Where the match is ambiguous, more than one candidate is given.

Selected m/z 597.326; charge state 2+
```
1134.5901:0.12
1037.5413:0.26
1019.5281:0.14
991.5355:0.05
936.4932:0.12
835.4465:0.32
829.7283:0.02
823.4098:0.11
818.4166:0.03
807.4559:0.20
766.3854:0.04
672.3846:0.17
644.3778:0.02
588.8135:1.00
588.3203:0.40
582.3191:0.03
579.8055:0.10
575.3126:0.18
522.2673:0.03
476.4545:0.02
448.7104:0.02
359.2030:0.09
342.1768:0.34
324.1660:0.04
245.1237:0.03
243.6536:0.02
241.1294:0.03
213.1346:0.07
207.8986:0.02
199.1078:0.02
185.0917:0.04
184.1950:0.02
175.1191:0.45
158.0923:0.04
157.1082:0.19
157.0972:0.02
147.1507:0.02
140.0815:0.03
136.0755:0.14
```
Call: RTLGPFYPSR, probability 99%
Modified residues: none
Chemical formula: C55H84N16O14
Calculated monoisotopic mass: 1192.6353 Da
Backbone bonds with an ion: 7 of 9
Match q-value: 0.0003
Protein: Alpha-crystallin A chain (CRYAA, P02470)
Taxon: Bos taurus
Measured neutral mass: 1192.637 Da
Residues the ladder does not order: P5-F6, P8-S9
Peaks accounted for: 136.0755 (Imm-Y), 157.0972 (internal PS-CO), 157.1082 (y1-H2O), 158.0923 (y1-NH3), 175.1191 (y1), 185.0917 (internal PS), 241.1294 (b2-NH3), 245.1237 (y2-NH3), 342.1768 (y3-NH3), 359.2030 (y3), 522.2673 (y4), 588.3203 (parent-H2O++), 588.8135 (parent-NH3++), 672.3846 (b6), 766.3854 (y6), 807.4559 (a7), 818.4166 (b7-NH3), 823.4098 (y7), 835.4465 (b7), 936.4932 (y8), 991.5355 (a9), 1019.5281 (b9), 1037.5413 (y9)

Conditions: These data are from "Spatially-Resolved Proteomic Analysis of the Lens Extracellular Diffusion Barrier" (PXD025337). The sample is from Bos taurus. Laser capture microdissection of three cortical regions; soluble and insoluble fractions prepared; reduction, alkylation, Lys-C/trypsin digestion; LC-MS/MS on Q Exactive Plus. enzyme=trypsin. For these measurements the instrument was Q Exactive Plus and fragmentation was done by HCD.